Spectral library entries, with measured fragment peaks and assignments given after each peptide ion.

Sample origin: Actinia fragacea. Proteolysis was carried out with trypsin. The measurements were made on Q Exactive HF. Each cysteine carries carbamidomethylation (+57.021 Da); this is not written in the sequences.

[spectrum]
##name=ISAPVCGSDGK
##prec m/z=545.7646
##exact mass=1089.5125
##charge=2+
mz|RelativeIntensity|ion
110.071|467|
120.080|134|
129.102|551|y1-H2O
130.086|162|y1-NH3
136.075|272|
147.112|384|y1
169.096|113|AP internal
169.133|269|PV-CO internal
173.128|546|a2
175.118|212|
183.112|692|b2-H2O
191.116|145|
197.128|195|PV internal
201.122|552|b2
204.133|305|y2
210.058|123|
213.159|182|
223.154|238|
228.133|196|
251.149|199|
254.149|324|b3-H2O
260.195|117|
286.138|191|
394.207|124|
394.709|210|
410.184|588|y8(2+)
420.116|134|CGSD internal
445.703|151|y9(2+)
463.213|187|y5
616.237|197|PVCGSD internal
623.242|660|y6
691.358|140|
722.308|258|y7
787.410|188|
788.411|335|
819.362|999|y8
839.418|222|
889.460|170|
890.395|295|y9
977.430|369|y10
Estimated confidence: 0.99

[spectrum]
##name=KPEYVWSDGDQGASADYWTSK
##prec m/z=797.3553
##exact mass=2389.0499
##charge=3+
mz|RelativeIntensity|ion
101.071|349|immonium Q
110.071|187|
120.080|406|
129.102|388|y1-H2O
130.065|508|
136.075|585|immonium Y
147.112|283|y1
159.091|999|immonium W
187.071|215|AD internal
201.123|203|
203.065|246|SD internal
210.820|318|
215.138|559|
234.144|216|y2
244.091|467|DQ internal
335.191|489|y3
357.175|311|
397.241|410|
435.151|260|
467.246|186|
518.258|189|b4
521.270|298|y4
584.232|243|
611.338|276|
617.327|561|b5
684.334|387|y5
799.358|515|y6
803.403|494|b6
863.396|216|
870.395|426|y7
890.433|298|b7
957.424|836|y8
1011.457|329|
1026.463|741|
1085.483|808|y10
1094.491|195|
1125.534|617|
1177.506|290|b10
1196.520|236|y11-NH3
1238.611|301|
Estimated confidence: 0.99